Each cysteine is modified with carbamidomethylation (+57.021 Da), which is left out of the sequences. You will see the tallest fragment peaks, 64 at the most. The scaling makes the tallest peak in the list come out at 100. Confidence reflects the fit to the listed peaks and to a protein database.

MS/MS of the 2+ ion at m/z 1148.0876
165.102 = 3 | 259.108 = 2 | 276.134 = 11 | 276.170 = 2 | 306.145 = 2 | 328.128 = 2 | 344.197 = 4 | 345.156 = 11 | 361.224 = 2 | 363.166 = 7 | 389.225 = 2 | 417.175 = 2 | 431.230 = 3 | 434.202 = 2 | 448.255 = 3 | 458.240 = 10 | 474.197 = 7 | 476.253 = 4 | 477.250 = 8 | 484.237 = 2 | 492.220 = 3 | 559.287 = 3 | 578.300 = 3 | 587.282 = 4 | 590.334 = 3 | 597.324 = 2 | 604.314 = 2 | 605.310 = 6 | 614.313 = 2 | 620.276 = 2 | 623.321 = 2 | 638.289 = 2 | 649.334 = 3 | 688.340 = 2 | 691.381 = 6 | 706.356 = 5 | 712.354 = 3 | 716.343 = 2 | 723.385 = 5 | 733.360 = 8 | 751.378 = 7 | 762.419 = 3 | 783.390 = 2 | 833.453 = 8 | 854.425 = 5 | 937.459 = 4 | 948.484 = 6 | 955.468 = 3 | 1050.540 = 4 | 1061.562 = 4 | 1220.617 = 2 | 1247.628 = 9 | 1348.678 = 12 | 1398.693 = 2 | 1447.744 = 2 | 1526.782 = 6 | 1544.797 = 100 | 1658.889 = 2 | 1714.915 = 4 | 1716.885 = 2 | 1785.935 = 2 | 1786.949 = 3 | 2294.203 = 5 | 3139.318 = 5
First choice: FQSFAGLPVTGEIDAATIAQMK (0.99)
Modifications: none; Elemental formula: C103H163N25O32S; Theoretical neutral mass: 2294.1617 Da; Matched intensity: 68%
Assigned peaks: 259.108 is b2-NH3, 276.134 is b2, 306.145 is internal-SFA, 345.156 is b3-H2O, 363.166 is b3, 434.202 is internal-QSFA, 477.250 is y4, 484.237 is internal-PVTGE, 492.220 is b4-H2O, 590.334 is y5, 597.324 is internal-PVTGEI, 620.276 is b6-H2O, 638.289 is b6, 691.381 is y6, 723.385 is a7, 733.360 is b7-H2O, 751.378 is b7, 762.419 is y7, 833.453 is y8, 948.484 is y9, 1061.562 is y10, 1247.628 is y12, 1348.678 is y13, 1447.744 is y14, 1526.782 is y15-H2O, 1544.797 is y15, 1714.915 is y17, 1785.935 is y18, 1786.949 is y18 isotope

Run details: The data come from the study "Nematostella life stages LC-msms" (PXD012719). Organism: Nematostella vectensis. Proteins were proteolysed with trypsin. Run on Q Exactive. The peak lists were processed by MaxQuant, which moves fragments of known charge to their 1+ m/z.